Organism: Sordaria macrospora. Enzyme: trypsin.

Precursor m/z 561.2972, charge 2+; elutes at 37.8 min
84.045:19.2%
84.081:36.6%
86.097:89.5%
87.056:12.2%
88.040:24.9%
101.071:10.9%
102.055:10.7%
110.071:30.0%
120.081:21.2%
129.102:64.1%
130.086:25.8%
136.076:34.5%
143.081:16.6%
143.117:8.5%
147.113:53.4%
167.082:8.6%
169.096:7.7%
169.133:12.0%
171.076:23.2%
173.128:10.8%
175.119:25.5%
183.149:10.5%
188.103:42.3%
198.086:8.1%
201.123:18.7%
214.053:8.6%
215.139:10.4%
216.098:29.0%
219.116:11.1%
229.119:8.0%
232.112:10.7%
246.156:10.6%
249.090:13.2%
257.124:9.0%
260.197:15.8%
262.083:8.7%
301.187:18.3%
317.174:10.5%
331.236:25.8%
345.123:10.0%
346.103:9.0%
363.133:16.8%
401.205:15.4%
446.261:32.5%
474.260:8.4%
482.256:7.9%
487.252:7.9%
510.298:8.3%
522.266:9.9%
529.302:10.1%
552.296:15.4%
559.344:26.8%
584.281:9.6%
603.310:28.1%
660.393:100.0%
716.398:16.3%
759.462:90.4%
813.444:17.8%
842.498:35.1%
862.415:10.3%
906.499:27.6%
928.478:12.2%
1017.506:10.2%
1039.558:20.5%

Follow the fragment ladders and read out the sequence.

The precursor's neutral mass is 1120.580 Da, given m/z 561.2972 and charge 2+.

y-ion ladder, read starting at the C-terminus, from H2O plus a proton (19.018):
y1 147.113: +128.095 = K
y2 260.197: +113.084 = L/I
y3 331.236: +71.039 = A
y4 446.261: +115.025 = D
y5 559.344: +113.083 = L/I
y6 660.393: +101.049 = T
y7 759.462: +99.069 = V
y8 906.499: +147.037 = M(+15.99)
From the final y ion to the full peptide (MH+): 215.09 = maybe N + T, or Q + S; order not shown

b series, N-terminal end first, starting from the mass of a proton (1.007):
b2 216.098: +215.091 = maybe N + T, or Q + S; order not shown
b3 363.133: +147.035 = M(+15.99)

These singly charged ions give only part of the sequence: <215.091>M[Oxidation]VTLDALK. L = Leu or Ile.

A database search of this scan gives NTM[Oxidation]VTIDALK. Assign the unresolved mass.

NT weighs 215.091, for the gap of 215.091.
The peptide's calculated mass is 1120.580 Da.

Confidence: 0.99
What each peak is:
imm. K-NH3: 84.081
imm. L/I: 86.097
a1: 87.056
imm. D: 88.040
y1-H2O: 129.102
y1-NH3: 130.086
y1: 147.113
int. VT-CO: 173.128
a2: 188.103
b2-H2O: 198.086
int. VT: 201.123
int. TI: 215.139
b2: 216.098
int. ID: 229.119
int. TM[Oxidation]: 249.090
y2: 260.197
y3: 331.236
b3-H2O: 345.123
b3-NH3: 346.103
b3: 363.133
int. TIDA: 401.205
y4: 446.261
p-CH4SO++: 529.302
p-H2O++: 552.296
y5: 559.344
y6: 660.393
y7: 759.462
y8-CH4SO: 842.498
y8: 906.499